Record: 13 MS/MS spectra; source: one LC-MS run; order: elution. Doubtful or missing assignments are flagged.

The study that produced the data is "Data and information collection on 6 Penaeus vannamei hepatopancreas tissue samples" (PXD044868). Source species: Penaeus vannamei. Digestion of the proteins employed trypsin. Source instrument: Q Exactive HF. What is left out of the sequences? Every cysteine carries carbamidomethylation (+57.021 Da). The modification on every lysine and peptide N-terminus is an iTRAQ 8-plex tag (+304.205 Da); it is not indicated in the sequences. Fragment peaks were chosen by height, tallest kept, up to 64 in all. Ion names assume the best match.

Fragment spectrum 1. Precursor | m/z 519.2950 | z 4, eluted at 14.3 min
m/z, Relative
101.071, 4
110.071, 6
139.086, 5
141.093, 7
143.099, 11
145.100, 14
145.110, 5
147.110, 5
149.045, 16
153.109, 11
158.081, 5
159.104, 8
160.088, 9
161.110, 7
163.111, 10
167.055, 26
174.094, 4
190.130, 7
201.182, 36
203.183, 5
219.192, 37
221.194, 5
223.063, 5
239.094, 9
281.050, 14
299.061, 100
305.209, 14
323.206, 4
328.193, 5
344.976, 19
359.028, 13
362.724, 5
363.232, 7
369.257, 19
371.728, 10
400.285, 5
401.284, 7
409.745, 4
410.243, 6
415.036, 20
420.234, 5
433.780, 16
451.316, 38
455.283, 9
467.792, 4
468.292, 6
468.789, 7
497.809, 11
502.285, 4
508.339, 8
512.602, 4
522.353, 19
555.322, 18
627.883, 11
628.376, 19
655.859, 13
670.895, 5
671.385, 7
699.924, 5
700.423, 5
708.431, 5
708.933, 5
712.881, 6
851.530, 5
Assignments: 451.32 is y1 +K | 522.35 is y2 +A | 369.26 is b1^2+ +K | 433.78 is b2^2+ +E | 497.81 is b3^2+ +Q | 555.32 is b4^2+ +D | 655.86 is b6^2+ +SN | 712.88 is b7^2+ +N | 101.07 is Q immonium | 305.21 is tag ion
Peptide: KEQDSNNQAK, 98%
Calculated monoisotopic mass: 2073.1583 Da; Matched intensity: 21%; Species: Penaeus vannamei; Precursor neutral mass: 2073.151 Da

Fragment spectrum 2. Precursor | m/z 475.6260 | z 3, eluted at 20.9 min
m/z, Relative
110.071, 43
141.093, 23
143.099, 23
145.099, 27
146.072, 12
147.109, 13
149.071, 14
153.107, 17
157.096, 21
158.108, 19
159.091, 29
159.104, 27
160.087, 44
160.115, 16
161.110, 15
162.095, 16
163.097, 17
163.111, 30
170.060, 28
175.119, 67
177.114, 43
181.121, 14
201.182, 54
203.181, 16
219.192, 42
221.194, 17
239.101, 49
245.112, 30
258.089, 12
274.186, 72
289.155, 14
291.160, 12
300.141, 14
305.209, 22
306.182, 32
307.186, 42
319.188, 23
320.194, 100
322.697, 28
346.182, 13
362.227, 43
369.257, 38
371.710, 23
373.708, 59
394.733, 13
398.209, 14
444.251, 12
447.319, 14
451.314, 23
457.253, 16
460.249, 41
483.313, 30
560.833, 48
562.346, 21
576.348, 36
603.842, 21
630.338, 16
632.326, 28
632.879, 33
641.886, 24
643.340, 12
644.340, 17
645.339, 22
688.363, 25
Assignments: 175.12 is y1 +R | 274.19 is y2 +V | 460.25 is y4 +GE | 688.36 is y6 +ID | 369.26 is b1^2+ +K | 483.31 is b3^2+ +ID | 576.35 is b5^2+ +GE | 305.21 is tag ion
Peptide: KIDGEVR, 40%; or another sequence or form, 60%
Precursor neutral mass: 1423.856 Da

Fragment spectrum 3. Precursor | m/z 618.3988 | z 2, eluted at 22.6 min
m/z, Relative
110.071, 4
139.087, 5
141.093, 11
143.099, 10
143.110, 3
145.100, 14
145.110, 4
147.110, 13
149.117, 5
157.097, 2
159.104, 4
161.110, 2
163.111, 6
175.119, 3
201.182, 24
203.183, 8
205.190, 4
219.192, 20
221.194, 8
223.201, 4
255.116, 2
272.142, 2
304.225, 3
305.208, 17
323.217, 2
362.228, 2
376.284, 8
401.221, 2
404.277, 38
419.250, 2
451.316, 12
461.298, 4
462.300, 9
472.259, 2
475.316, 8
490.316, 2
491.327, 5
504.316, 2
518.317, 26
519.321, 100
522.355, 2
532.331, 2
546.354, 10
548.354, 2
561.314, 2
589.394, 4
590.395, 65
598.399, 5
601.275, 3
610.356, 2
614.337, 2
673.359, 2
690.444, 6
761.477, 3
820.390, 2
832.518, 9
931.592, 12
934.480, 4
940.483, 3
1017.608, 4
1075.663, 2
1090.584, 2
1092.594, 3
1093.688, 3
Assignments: 451.32 is y1 +K | 522.36 is y2 +A | 690.44 is y4 +AP | 761.48 is y5 +A | 832.52 is y6 +A | 404.28 is b1 +V | 475.32 is b2 +A | 546.35 is b3 +A | 376.28 is a1
Peptide: VAAAPAK, 60%; or another sequence or form, 40%
Precursor neutral mass: 1234.783 Da

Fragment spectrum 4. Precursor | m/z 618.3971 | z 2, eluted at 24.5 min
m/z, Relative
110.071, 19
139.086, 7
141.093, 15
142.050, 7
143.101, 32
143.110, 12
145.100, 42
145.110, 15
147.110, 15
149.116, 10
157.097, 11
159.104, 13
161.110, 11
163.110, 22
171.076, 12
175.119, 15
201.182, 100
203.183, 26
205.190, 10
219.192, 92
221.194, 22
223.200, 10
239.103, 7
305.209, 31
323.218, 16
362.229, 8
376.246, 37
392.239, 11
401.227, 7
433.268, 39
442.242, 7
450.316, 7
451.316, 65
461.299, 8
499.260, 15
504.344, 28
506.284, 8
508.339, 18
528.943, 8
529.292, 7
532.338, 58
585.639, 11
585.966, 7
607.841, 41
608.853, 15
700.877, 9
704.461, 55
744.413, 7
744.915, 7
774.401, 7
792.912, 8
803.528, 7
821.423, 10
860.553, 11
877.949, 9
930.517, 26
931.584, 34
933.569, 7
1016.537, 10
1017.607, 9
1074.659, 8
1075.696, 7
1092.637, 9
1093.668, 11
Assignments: 451.32 is y1 +K | 508.34 is y2 +G | 704.46 is y4 +PV | 803.53 is y5 +V | 860.55 is y6 +G | 376.25 is b1 +A | 433.27 is b2 +G | 532.34 is b3 +V | 504.34 is a3 | 305.21 is tag ion
Peptide: AGVPVGK, 70%; or another sequence or form, 30%
Precursor neutral mass: 1234.780 Da

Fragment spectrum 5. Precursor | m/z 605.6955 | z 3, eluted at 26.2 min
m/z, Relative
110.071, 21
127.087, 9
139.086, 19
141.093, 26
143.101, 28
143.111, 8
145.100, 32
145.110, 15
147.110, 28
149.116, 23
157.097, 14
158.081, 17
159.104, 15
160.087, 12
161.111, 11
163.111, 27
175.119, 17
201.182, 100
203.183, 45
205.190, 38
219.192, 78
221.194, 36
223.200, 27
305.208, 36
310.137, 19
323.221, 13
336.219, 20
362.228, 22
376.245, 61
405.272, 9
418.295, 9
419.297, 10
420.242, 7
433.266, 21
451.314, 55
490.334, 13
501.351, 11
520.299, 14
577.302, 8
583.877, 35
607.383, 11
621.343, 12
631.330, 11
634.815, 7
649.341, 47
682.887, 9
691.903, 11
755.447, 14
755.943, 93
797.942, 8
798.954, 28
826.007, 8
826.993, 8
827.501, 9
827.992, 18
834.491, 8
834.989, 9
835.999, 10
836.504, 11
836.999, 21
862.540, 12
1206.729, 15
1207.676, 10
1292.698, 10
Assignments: 451.31 is y1 +K | 583.88 is y4^2+ +PWK | 691.90 is y6^2+ +SE | 362.23 is b1 +G | 433.27 is b2 +A | 520.30 is b3 +S | 649.34 is b4 +E | 682.89 is b7^2+ +PWK | 631.33 is b4-H2O | 405.27 is a2 | 621.34 is a4 | 305.21 is tag ion
Peptide: GASEPWKK, 55%; or another sequence or form, 45%
Precursor neutral mass: 1814.065 Da

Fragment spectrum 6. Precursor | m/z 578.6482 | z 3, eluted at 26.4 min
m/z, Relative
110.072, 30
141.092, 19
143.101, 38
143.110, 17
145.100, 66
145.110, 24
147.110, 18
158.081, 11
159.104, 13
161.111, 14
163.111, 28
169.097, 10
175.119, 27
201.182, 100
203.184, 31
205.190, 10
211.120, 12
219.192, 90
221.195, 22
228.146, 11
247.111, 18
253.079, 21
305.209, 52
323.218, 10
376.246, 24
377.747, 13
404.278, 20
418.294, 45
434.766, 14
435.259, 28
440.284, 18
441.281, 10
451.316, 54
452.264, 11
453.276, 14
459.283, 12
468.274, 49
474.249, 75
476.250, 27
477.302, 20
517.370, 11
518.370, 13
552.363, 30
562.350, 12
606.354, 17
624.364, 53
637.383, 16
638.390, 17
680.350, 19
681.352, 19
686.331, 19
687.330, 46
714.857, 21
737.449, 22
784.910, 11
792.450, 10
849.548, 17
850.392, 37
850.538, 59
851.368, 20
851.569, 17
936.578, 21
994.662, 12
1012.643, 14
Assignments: 451.32 is y1 +K | 552.36 is y2 +T | 376.25 is b1 +A | 477.30 is b2 +T | 624.36 is b3 +F | 792.45 is b5 +PA | 459.28 is b2-H2O | 606.35 is b3-H2O | 305.21 is tag ion
Peptide: ATFPASSSETK, 55%; or another sequence or form, 45%
Precursor neutral mass: 1732.923 Da

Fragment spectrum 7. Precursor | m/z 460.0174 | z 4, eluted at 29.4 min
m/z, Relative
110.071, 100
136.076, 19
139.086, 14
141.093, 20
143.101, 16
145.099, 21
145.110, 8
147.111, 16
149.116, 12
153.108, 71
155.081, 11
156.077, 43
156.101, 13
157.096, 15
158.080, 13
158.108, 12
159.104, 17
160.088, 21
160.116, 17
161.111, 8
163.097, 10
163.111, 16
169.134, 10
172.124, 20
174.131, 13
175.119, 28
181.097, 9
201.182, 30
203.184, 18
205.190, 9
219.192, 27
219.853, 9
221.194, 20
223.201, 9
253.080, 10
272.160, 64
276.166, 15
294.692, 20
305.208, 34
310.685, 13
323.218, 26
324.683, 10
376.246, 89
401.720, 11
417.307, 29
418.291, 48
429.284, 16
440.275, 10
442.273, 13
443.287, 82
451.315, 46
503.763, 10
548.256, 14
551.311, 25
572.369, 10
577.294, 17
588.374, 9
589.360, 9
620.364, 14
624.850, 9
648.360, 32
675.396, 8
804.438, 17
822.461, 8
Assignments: 175.12 is y1 +R | 429.28 is y4^2+ +HIK | 551.31 is y6^2+ +ED | 624.85 is y7^2+ +F | 376.25 is b1 +A | 589.36 is b3 +VN | 110.07 is H immonium
Peptide: AVNFEDHIKR, 45%; or another sequence or form, 55%
Precursor neutral mass: 1836.040 Da

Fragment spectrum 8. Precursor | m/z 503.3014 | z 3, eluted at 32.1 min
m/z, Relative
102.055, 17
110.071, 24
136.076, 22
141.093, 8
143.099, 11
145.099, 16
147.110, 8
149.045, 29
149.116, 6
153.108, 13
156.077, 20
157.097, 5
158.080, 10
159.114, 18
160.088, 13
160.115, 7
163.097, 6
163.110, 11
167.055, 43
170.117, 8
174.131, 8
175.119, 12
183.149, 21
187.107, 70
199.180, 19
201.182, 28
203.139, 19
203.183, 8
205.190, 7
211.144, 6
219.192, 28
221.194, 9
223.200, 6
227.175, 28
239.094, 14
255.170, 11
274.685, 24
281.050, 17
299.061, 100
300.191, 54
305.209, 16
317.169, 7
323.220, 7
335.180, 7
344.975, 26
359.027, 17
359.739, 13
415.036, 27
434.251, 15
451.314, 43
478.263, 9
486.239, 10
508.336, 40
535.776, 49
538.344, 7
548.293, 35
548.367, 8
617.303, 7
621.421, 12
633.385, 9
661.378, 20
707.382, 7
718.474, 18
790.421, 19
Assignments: 451.31 is y1 +K | 508.34 is y2 +G | 621.42 is y3 +L | 718.47 is y4 +P | 359.74 is y4^2+ | 434.25 is b1 +E | 548.29 is b2 +N | 661.38 is b3 +L | 790.42 is b4 +E | 633.39 is a3 | 102.06 is E immonium | 305.21 is tag ion
Peptide: ENLEPLGK, 98%
Calculated monoisotopic mass: 1506.8867 Da; Matched intensity: 21%; Species: Penaeus vannamei; Precursor neutral mass: 1506.882 Da

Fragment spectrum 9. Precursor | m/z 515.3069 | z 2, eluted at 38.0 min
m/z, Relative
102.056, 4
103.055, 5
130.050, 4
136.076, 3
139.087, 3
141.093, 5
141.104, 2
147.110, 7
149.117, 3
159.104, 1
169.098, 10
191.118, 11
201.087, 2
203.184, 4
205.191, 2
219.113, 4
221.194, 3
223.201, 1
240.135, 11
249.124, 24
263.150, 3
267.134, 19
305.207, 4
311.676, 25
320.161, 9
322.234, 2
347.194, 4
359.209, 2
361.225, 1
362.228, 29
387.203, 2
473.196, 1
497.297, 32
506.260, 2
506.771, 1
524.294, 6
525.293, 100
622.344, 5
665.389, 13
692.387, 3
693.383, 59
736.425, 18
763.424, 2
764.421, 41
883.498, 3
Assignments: no assignments
Peptide: none found
Precursor neutral mass: 1028.599 Da

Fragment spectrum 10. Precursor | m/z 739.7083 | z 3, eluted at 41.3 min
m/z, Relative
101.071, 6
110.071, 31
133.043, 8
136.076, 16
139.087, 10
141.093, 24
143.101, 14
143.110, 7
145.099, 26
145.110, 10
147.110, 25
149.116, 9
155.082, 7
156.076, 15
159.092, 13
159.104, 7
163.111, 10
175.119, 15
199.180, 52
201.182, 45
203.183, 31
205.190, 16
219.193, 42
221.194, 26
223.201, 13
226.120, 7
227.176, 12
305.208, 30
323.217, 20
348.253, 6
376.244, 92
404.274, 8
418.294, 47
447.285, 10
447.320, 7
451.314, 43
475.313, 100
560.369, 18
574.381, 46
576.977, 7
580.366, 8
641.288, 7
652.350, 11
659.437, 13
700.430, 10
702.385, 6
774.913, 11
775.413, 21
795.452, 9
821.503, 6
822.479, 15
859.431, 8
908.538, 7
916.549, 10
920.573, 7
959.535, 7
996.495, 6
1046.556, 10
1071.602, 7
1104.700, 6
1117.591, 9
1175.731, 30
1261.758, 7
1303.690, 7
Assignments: no assignments
Peptide: unknown
Precursor neutral mass: 2216.103 Da

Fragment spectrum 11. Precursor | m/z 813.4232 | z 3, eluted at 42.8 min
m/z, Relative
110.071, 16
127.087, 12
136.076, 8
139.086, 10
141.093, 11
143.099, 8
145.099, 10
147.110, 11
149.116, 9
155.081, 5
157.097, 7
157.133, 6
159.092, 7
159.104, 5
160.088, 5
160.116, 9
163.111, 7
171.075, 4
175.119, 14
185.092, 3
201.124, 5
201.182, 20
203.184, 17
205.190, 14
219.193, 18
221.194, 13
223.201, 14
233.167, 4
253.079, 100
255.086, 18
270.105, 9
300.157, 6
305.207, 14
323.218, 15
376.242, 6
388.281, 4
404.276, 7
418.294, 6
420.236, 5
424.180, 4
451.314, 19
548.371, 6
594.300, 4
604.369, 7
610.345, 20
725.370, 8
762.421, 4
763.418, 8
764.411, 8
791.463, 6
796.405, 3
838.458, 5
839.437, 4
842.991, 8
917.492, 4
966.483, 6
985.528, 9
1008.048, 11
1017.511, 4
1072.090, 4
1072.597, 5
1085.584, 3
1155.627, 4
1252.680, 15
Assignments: no assignments
Peptide: none found
Precursor neutral mass: 2437.248 Da

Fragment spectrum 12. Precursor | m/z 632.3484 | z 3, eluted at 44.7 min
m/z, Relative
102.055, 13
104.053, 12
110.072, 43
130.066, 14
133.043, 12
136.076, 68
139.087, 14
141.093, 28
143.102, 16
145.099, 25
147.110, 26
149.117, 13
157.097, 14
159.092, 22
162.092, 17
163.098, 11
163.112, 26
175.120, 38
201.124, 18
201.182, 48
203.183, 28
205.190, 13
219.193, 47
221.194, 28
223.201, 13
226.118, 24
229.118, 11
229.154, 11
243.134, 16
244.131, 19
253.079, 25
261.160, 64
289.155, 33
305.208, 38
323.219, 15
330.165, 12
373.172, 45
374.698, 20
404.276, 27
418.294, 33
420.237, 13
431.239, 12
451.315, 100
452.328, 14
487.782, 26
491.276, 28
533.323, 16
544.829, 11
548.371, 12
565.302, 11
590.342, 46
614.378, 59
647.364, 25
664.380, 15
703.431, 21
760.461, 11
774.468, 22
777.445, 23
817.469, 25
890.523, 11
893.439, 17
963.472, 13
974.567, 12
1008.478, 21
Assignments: 175.12 is y1 +R | 565.30 is y4 +YQV | 664.38 is y5 +V | 893.44 is y8 +GGD | 1008.48 is y9 +D | 491.28 is b2 +AD | 590.34 is b3 +V | 703.43 is b4 +I | 774.47 is b5 +A | 136.08 is Y immonium
Peptide: ADVIALDGGDVYQVR, 90%
Calculated monoisotopic mass: 1894.0103 Da; Matched intensity: 18%; Species: Penaeus vannamei; Precursor neutral mass: 1894.023 Da

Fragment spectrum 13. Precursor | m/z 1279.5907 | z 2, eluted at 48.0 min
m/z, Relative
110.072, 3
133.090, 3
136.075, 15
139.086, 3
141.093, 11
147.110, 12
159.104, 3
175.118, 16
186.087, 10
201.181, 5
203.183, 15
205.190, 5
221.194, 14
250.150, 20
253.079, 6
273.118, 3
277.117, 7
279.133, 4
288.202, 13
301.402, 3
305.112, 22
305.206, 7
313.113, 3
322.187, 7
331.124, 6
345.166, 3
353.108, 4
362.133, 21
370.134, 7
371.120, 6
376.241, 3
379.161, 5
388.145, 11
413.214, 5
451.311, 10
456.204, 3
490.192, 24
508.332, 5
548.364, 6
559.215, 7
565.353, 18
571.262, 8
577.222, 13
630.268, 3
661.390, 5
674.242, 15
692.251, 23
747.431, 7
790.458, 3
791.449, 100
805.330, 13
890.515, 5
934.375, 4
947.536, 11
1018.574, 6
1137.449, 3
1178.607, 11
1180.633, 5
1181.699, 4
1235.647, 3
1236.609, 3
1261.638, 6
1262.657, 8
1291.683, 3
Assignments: no assignments
Peptide: unassigned
Precursor neutral mass: 2557.167 Da